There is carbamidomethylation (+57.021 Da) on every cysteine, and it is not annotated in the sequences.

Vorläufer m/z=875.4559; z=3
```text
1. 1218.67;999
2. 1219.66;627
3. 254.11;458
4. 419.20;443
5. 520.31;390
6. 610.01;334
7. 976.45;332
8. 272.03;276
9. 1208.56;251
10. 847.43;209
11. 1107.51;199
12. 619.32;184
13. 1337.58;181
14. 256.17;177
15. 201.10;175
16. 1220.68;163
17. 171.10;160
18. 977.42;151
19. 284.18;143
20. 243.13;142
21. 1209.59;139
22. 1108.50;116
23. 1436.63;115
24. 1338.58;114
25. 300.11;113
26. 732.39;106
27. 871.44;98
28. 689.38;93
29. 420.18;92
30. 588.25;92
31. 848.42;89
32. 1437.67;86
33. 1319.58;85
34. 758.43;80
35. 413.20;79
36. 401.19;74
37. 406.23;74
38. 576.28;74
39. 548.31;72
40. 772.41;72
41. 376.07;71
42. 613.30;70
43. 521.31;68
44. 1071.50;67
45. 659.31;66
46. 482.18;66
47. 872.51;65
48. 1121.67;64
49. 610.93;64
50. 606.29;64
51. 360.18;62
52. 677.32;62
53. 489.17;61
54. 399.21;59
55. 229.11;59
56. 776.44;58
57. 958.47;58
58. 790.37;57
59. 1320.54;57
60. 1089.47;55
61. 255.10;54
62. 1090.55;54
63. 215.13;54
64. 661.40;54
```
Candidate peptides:
1) GILEYLTVAEVVETMEDLVTYTK[Label:13C(6)15N(2)], 0.99
Formula: C112[13C]6H190N22[15N]2O40S
Theoretical neutral mass: 2623.3434 Da
Mass error: +0.9 ppm
Matched intensity: 61%
Bonds covered: 17 of 22
Source protein: Vinculin (VCL, P18206)
Matched peaks: 1218.67: y21-H2O^2; 419.20: y3; 520.31: y4; 976.45: y8; 1208.56: y10; 847.43: y7; 1107.51: y9; 619.32: y5; 1337.58: y11; 256.17: y2; 171.10: b2; 977.42: y8 M+1; 284.18: b3; 1209.59: y10 M+1; 1108.50: y9 M+1; 1436.63: y12; 1338.58: y11 M+1; 732.39: y6; 871.44: b8-H2O; 689.38: b6; 420.18: y3 M+1; 848.42: y7 M+1; 1437.67: y12 M+1; 1319.58: y11-H2O; 413.20: b4; 401.19: y3-H2O; 576.28: b5; 548.31: a5; 772.41: b7-H2O; 521.31: y4 M+1; 1071.50: b10-H2O; 872.51: b8-H2O M+1; 958.47: y8-H2O; 790.37: b7; 661.40: a6

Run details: The sample analysed here came from Homo sapiens. Source instrument: Orbitrap Fusion. Fragment m/z values are accurate only to about 0.5.